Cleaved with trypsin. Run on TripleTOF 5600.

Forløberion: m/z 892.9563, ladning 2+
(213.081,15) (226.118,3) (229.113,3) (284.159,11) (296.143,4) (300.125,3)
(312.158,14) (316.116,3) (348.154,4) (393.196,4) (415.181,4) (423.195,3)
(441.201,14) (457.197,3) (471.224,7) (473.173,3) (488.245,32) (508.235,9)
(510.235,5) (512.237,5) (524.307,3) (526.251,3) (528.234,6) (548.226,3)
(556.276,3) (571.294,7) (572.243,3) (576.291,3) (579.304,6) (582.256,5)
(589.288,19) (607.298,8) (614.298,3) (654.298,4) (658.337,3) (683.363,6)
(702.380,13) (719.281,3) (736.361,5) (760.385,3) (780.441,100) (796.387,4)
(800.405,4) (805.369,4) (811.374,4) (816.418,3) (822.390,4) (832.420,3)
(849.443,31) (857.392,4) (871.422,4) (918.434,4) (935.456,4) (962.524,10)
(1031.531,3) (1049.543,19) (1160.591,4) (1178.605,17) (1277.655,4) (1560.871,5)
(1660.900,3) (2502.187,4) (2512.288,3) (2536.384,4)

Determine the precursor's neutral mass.
A neutral mass of 1783.898 Da follows from (m/z − 1.00728) × 2.

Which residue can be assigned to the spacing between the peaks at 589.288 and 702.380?
Observed difference: 113.092. Matching residue: leucine or isoleucine (L/I). Residue mass: 113.084.

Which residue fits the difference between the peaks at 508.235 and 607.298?
Gap: 99.063 | Match: valine (V) | Residue mass: 99.068

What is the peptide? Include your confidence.
[Gln->pyro-Glu]-QLAPDVESLFLTPSER [almost certain, 99%]

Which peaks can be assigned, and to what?
  415.181 int TPSE
  471.224 y4-NH3
  488.245 y4
  508.235 b5
  571.294 y5-H2O
  589.288 y5
  607.298 b6
  702.380 y6
  736.361 b7
  805.369 b8-H2O
  832.420 y7-NH3
  849.443 y7
  918.434 b9-H2O
  962.524 y8
  1031.531 y9-H2O
  1049.543 y9
  1160.591 y10-H2O
  1178.605 y10
  1277.655 y11

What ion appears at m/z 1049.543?
The identity of the m/z 1049.543 peak is y9: the last 9 residues (SLFLTPSER), charge 1+.